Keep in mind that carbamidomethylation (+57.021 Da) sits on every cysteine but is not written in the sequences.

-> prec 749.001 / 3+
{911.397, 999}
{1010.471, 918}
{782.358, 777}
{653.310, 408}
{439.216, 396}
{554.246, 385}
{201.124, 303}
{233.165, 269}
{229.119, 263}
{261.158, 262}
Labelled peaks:
911.397 y7
1010.471 y8
782.358 y6
653.310 y5
439.216 y3
554.246 y4
201.124 internal VE-CO
229.119 internal VE
Proposed sequence: VNDGPFADFN[+0.9840]GVVEEVDYEK selected as M+1
How sure: 0.40
Other possibilities: VN[+0.9840]DGPFADFN[+0.9840]GVVEEVDYEK [0.35]; VN[+0.9840]DGPFADFNGVVEEVDYEK selected as M+1 [0.10]; other [0.15]
The extra dalton could be deamidation or an isotope peak.
Protein: Transcription termination/antitermination protein NusG (nusG, P0AFG1) | Protein positions: 136-155 | Protein's organism: Escherichia coli

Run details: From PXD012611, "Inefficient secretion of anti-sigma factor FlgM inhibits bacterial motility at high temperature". The sample derives from Escherichia coli. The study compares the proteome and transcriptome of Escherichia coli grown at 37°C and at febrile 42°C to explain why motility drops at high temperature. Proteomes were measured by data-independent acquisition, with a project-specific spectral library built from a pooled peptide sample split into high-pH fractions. Sample details: run type: fraction series; material: cells; pool: peptides of all growth temperatures (37°C and 42°C); extract: high pH reversed-phase peptide fraction. Protease for the digest: trypsin. Acquired on Q Exactive.